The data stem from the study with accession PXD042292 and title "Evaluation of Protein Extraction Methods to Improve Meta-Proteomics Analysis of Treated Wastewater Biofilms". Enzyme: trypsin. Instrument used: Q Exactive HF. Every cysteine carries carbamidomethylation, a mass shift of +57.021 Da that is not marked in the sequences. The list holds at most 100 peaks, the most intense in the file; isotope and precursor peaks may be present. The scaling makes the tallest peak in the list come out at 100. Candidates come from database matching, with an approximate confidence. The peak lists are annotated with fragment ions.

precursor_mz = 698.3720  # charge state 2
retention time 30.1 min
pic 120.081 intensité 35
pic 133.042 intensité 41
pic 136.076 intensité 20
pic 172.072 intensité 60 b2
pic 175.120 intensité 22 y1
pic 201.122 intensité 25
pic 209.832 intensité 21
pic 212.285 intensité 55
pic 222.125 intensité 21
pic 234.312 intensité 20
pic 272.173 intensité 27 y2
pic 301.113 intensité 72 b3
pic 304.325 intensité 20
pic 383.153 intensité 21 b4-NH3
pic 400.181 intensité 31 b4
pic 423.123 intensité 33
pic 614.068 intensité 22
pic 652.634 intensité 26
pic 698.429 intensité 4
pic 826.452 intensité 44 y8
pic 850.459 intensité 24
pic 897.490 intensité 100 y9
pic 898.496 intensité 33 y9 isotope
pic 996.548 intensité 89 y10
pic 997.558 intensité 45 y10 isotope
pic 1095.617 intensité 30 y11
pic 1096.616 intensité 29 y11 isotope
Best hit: NGEVVAQQVGAAPR [confident, 99%]
Formula: C58H98N20O20; Calculated monoisotopic mass: 1394.7266 Da; Mass error: +2.0 ppm; Explained intensity: 62%; From protein: Thioredoxin (L292_3013, S7Y408); Position in protein: 84-97; Organism: Acinetobacter junii; Observed mass: 1394.729 Da